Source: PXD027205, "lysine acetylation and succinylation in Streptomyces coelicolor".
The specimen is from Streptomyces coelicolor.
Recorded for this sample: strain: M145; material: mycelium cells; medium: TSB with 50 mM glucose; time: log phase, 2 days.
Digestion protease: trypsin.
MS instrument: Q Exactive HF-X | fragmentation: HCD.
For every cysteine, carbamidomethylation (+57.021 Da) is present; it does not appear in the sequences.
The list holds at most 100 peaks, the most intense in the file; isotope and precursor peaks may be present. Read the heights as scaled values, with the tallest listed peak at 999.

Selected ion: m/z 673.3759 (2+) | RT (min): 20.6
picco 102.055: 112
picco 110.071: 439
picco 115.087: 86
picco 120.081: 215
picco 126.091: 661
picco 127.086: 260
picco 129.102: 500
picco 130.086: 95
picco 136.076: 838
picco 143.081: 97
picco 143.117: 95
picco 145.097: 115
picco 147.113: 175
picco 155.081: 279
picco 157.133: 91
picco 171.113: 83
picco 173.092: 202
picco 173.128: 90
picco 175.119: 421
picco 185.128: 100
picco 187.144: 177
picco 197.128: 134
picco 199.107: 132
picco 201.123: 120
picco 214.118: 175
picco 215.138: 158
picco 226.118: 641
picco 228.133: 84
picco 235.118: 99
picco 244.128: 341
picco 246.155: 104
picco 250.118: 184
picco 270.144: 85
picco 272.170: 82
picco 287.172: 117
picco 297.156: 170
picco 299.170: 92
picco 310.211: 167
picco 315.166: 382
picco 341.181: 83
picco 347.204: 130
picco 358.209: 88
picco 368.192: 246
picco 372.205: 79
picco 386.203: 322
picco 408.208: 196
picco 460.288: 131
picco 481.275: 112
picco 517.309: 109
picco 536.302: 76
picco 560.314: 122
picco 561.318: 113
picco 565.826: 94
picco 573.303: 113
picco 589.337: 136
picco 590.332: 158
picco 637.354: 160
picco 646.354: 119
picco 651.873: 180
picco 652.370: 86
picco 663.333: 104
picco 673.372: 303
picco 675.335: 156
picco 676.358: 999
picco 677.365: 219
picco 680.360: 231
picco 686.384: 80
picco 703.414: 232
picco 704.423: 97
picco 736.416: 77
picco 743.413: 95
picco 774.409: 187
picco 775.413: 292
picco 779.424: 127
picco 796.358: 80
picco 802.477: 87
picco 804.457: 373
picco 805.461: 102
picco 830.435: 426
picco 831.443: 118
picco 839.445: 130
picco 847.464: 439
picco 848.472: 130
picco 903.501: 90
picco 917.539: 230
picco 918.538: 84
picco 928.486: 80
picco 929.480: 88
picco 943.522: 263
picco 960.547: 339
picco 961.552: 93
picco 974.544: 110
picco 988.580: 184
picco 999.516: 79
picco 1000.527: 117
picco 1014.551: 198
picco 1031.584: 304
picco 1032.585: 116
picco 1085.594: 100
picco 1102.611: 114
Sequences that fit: {"ATAAAIK(carb)SELTAR": 0.90}
PTMs: carbamylation on K7; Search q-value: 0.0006; From protein: Bifunctional protein FolD (folD, Q9K3J6); Taxon: Streptomyces coelicolor
Ion assignments:
| m/z | ion |
|---|---|
| 102.055 | imm(E) |
| 145.097 | a2 |
| 155.081 | b2-H2O |
| 173.092 | b2 |
| 175.119 | y1 |
| 214.118 | internal AAA |
| 226.118 | b3-H2O |
| 244.128 | b3 |
| 246.155 | y2 |
| 287.172 | a4 |
| 297.156 | b4-H2O |
| 315.166 | b4 |
| 347.204 | y3 |
| 358.209 | a5 |
| 368.192 | b5-H2O |
| 386.203 | b5 |
| 460.288 | y4 |
| 481.275 | b6-H2O |
| 673.372 | prec^2 |
| 676.358 | y6 |
| 677.365 | y6 isotope |
| 830.435 | y7-NH3 |
| 831.443 | y7-NH3 isotope |
| 847.464 | y7 |
| 848.472 | y7 isotope |
| 943.522 | y8-NH3 |
| 960.547 | y8 |
| 961.552 | y8 isotope |
| 1014.551 | y9-NH3 |
| 1031.584 | y9 |
| 1032.585 | y9 isotope |
| 1085.594 | y10-NH3 |
| 1102.611 | y10 |